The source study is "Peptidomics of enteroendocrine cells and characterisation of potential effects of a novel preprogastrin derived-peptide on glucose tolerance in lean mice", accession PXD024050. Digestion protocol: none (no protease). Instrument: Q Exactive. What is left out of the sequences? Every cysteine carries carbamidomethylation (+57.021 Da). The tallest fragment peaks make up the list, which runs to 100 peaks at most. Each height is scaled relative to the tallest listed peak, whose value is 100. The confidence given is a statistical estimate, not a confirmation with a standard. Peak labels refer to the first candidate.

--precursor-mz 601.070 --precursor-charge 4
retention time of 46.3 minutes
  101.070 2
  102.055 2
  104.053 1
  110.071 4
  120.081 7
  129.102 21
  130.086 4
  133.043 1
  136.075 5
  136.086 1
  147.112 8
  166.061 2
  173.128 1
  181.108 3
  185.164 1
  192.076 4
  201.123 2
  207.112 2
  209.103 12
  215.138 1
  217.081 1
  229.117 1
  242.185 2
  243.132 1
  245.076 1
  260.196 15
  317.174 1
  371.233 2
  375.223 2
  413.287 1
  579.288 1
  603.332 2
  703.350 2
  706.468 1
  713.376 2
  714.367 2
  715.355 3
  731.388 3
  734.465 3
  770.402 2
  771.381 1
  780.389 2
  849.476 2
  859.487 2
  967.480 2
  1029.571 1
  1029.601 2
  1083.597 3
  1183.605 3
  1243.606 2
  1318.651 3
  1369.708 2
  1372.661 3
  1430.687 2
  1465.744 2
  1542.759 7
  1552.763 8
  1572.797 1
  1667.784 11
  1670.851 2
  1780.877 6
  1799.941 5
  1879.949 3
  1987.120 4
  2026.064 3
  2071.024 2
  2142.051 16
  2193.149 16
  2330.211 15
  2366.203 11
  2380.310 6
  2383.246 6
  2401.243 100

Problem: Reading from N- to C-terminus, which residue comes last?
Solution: Lysine, K.

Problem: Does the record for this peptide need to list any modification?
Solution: No.

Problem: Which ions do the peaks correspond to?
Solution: 101.07 = Imm-Q, 102.06 = Imm-E, 110.07 = Imm-H, 120.08 = Imm-F, 129.10 = y1-18, 130.09 = y1-17, 133.04 = Imm-C(cam), 147.11 = y1, 181.11 = a2, 201.12 = internal-LD-28, 209.10 = b2, 229.12 = internal-LD, 242.19 = y2-18, 260.20 = y2, 375.22 = y3, 413.29 = internal-GKKV, 603.33 = y5, 706.47 = a7, 713.38 = y6-18, 714.37 = y6-17, 715.36 = b13^2+, 731.39 = y6, 734.47 = b7, 859.49 = y7, 1029.60 = y9, 1083.60 = b10, 1243.61 = b11, 1318.65 = y11, 1372.66 = b12, 1465.74 = y12, 1542.76 = b14, 1552.76 = y13, 1667.78 = y14, 1670.85 = b15, 1780.88 = y15, 1879.95 = y16, 2142.05 = b19, 2193.15 = y19, 2330.21 = y20, 2401.24 = precursor

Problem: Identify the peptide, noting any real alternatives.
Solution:
#1 AHGKKVLDSFCEGLKQLDDLK (confidence 0.99)

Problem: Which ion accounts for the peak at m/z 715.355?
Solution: m/z 715.355 is identified as b13^2+, representing the first 13 residues (AHGKKVLDSFCEG), charge 2+.